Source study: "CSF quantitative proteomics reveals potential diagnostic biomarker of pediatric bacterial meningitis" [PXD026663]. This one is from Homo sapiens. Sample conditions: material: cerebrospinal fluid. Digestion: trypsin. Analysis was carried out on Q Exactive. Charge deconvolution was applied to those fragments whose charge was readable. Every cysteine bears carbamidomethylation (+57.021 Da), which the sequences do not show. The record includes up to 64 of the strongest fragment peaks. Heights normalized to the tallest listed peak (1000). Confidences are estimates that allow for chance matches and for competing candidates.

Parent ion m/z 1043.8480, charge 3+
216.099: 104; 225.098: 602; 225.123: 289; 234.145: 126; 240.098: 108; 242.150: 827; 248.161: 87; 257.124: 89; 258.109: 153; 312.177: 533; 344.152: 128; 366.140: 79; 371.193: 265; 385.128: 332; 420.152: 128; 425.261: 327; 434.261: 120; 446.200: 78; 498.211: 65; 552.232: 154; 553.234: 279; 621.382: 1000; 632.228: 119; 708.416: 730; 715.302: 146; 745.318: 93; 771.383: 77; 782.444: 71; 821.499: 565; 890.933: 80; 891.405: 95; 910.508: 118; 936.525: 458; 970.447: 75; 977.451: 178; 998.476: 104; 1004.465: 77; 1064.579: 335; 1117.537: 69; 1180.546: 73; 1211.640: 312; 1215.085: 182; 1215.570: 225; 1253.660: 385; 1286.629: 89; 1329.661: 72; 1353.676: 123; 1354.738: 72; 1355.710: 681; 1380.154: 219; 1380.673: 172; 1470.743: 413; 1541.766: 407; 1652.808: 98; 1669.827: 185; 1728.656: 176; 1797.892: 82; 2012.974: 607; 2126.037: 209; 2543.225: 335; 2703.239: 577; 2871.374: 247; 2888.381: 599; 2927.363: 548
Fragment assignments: 312.177 (y2 +HR); 425.261 (y3 +I); 621.382 (y5 +PV); 708.416 (y6 +S); 821.499 (y7 +L); 936.525 (y8 +D); 1064.579 (y9 +Q); 1211.640 (y10 +F); 1355.710 (y12 +GS); 1470.743 (y13 +D); 1541.766 (y14 +A); 771.383 (y14^2); 1669.827 (y15 +Q); 1797.892 (y16 +Q); 2012.974 (y18 +SQ); 2126.037 (y19 +L); 1329.661 (y23^2); 1380.154 (y24^2 +T); 2888.381 (y25 +E); 242.150 (b2 +LQ); 371.193 (b3 +E); 1004.465 (b8); 1117.537 (b9 +L); 1652.808 (y15-NH3); 890.933 (y16-NH3^2); 998.476 (y18-NH3^2); 2871.374 (y25-NH3); 225.123 (b2-NH3); 216.099 (internal-SQ); 240.098 (internal-QE-H2O); 257.124 (internal-QQ); 258.109 (internal-QE); 420.152 (internal-SNW(+31.99)); 446.200 (internal-NW(+31.99)L)
ID: LQETSNW(+31.99)LLSQQQADGSFQDLSPVIHR
Probability correct: 85%
Could also be: another sequence or form - 15%
Elemental formula: C135H209N39O47; Calculated mass: 3128.5163 Da; Precursor error: +1.9 ppm; Matched intensity: 64%; Backbone bonds with an ion: 18 of 26; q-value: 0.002; Precursor neutral mass: 3128.522 Da